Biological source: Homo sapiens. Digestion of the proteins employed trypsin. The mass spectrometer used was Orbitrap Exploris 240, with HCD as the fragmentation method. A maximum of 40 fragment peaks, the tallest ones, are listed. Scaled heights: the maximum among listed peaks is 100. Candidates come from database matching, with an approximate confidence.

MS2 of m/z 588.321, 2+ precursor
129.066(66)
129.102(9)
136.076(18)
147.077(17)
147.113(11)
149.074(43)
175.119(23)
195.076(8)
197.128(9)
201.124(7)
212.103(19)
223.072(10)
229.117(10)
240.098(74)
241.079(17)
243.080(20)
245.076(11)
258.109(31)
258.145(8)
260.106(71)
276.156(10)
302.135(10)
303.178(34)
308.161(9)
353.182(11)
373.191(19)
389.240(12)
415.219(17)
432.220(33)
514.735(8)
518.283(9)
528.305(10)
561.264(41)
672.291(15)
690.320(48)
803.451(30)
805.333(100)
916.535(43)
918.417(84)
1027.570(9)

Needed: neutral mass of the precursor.
First m/z − 1.00728, then × 2: 1174.627 Da.

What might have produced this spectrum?
MQLLTAEIEK
Reliability: 0.99
Also possible: none

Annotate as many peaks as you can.
y1-H2O+: 129.102
y1+: 147.113
b2-NH3+: 243.080
y2-H2O+: 258.145
b2+: 260.106
y2+: 276.156
int. TAE: 302.135
b3+: 373.191
y3+: 389.240
int. LTAE: 415.219
y4+: 518.283
y7+: 803.451
y8+: 916.535
y9-NH3+: 1027.570

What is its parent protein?
KH domain-containing, RNA-binding, signal transduction-associated protein 1 (KHDRBS1, Q07666), residues 122 to 131.

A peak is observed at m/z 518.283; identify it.
m/z 518.283 is assigned as y4+, that is, the last 4 residues (EIEK), charge 1+.

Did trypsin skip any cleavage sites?
No.